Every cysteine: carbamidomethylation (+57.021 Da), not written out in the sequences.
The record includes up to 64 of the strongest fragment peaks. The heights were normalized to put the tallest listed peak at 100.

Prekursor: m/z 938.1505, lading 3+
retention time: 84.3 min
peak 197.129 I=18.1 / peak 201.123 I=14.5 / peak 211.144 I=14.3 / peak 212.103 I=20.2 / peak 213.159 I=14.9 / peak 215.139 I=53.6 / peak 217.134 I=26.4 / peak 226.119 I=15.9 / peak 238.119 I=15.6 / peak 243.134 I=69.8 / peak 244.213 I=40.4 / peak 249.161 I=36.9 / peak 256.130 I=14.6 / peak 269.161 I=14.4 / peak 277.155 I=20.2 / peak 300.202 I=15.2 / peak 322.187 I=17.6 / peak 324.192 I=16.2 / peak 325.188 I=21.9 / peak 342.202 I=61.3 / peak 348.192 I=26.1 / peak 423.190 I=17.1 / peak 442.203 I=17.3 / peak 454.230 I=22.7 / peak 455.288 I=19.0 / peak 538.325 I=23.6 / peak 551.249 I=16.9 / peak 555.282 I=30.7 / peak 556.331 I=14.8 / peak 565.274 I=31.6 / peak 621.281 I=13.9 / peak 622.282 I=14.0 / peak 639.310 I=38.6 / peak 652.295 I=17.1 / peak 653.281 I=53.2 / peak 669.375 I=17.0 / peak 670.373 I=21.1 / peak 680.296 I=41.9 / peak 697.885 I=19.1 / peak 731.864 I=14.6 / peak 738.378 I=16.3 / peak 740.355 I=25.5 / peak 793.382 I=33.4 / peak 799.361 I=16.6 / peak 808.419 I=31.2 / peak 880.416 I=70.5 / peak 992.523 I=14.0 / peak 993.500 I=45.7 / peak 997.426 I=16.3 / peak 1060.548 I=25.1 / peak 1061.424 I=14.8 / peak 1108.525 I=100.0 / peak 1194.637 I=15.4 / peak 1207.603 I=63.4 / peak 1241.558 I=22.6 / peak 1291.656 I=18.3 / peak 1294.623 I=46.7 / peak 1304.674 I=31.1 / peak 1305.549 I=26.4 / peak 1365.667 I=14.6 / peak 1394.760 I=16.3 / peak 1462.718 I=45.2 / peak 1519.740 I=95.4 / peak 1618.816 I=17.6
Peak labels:
y2 322.19
y3++ 226.12
y4 565.27
y5 680.30
y6 793.38
y7 880.42
y8 993.50
y9 1108.53
y10 1207.60
y11 1294.62
y12 1365.67
y13 1462.72
y13++ 731.86
y14 1519.74
y15 1618.82
b2 243.13
b3 342.20
b4 455.29
b5 556.33
b11 1194.64
y11-NH3++ 639.31
b3-H2O 324.19
b5-H2O 538.33
b9-NH3 992.52
a2 215.14
internal LS 201.12
internal PL 211.14
internal IV 213.16
internal PAS-H2O 238.12
internal PAS 256.13
internal PLN 325.19
internal PLNE 454.23
Top candidate: EIVITPLNENAVGPASVDLSLDNEFR
Estimated confidence: 0.99
Elemental formula: C123H198N32O43; Calculated mass: 2811.4291 Da; Precursor error: +0.2 ppm; Cleavages seen: 18 of 25; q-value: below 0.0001; Species: Entamoeba histolytica; Residues whose order the peaks leave open: E1-I2, P6-A11, F25-R26

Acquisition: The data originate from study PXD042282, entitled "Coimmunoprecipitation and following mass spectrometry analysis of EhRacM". Sample source (organism): Entamoeba histolytica HM-1:IMSS. Recorded for this sample: strain: HM-1:IMSS; material: trophozoites; genotype: HA-EhRacM overexpression; treatment: DSP crosslinking; medium: BIS medium; extract: anti-HA co-immunoprecipitation eluate. Proteins were cut into peptides with trypsin. Data acquired on Orbitrap Fusion Lumos.